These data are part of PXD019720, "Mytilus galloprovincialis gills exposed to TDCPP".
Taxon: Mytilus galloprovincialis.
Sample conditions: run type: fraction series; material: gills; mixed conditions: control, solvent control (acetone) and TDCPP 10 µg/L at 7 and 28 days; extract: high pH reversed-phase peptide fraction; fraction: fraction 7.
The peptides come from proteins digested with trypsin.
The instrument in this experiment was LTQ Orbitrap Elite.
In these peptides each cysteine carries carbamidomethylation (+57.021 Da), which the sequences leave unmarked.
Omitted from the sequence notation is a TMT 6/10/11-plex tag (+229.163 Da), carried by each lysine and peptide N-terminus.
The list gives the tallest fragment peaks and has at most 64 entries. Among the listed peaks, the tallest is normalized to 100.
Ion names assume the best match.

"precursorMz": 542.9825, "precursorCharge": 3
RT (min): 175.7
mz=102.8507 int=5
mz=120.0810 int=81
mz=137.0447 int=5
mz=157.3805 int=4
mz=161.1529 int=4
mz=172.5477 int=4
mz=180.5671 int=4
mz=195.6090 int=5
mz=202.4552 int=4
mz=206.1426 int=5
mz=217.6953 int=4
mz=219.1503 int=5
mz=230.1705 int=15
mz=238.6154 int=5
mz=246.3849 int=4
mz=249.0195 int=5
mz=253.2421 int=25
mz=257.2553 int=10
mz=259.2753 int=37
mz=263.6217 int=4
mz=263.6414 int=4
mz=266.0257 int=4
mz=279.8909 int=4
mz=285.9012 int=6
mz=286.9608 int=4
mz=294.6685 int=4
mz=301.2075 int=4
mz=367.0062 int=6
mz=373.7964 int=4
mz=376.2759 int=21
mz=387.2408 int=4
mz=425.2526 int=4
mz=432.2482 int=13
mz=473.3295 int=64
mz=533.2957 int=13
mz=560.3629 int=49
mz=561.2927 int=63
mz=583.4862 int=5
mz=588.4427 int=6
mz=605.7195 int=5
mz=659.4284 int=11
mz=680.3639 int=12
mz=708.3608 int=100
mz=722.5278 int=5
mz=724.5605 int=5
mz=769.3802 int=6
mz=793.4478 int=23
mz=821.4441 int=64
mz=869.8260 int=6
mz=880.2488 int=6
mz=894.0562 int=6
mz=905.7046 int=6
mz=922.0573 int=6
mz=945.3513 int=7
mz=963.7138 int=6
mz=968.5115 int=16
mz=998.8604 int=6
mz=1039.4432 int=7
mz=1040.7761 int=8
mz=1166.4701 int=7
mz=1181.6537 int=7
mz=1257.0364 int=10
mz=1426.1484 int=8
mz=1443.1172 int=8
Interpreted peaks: immonium F 120.08 | intact tag 230.17 | b1 301.21 | y1 376.28 | b2 432.25 | y2 473.33 | a3 533.30 | y3 560.36 | b3 561.29 | y4 659.43 | a4 680.36 | b4 708.36 | a5 793.45 | b5 821.44 | b6 968.51
Potential peptides: {"AMEFIFVSPK": "99%"}
Molecular formula: C72[13C]8H125N13[15N]2O18S
Theoretical neutral mass: 1625.9257 Da
Intensity explained: 63%
Taxon: Mytilus galloprovincialis
Neutral mass: 1625.926 Da